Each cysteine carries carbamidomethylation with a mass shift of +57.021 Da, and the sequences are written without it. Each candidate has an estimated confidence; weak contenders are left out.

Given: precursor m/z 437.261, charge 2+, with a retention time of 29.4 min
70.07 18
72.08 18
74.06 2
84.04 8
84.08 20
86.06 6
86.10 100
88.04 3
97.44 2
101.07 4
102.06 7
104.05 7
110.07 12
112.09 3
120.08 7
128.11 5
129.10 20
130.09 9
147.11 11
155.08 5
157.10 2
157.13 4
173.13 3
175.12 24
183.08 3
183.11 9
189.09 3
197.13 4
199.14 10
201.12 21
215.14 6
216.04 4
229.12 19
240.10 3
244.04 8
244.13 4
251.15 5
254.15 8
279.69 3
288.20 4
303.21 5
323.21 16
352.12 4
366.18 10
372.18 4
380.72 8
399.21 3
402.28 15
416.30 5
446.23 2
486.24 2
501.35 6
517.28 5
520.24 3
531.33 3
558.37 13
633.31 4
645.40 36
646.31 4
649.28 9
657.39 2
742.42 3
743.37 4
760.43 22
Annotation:
- 175.12: y1
- 303.21: y2
- 402.28: y3
- 501.35: y4
- 558.37: y5
- 279.69: y5(2+)
- 645.40: y6
- 323.21: y6(2+)
- 760.43: y7
- 380.72: y7(2+)
- 229.12: b2
- 742.42: y7-H2O
- 201.12: a2
- 129.10: int GV-CO
- 157.10: int GV
- 199.14: int VV
- 244.13: int SGV
- 72.08: immonium V
- 84.08: immonium K-NH3
- 86.10: immonium L/I
- 88.04: immonium D
- 112.09: immonium R-NH3
Proposed peptide: LDSGVVKR
Estimated probability: 99%
Alternative assignments: none in contention
Modifications: none; Calculated monoisotopic mass: 872.5080 Da; Intensity explained: 61%; Residues whose order the peaks leave open: none

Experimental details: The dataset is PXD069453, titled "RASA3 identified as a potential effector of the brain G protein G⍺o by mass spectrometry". Source organism: Mus musculus. Experimental condition: material: whole brain lysate immunoprecipitate; treatment: anti-Gαo IP, GDP; dose: 100 µM nucleotide; extract: gel plug in-gel tryptic digest. The digestion used trypsin. Fragment spectra were generated by HCD and measured on Q Exactive Plus.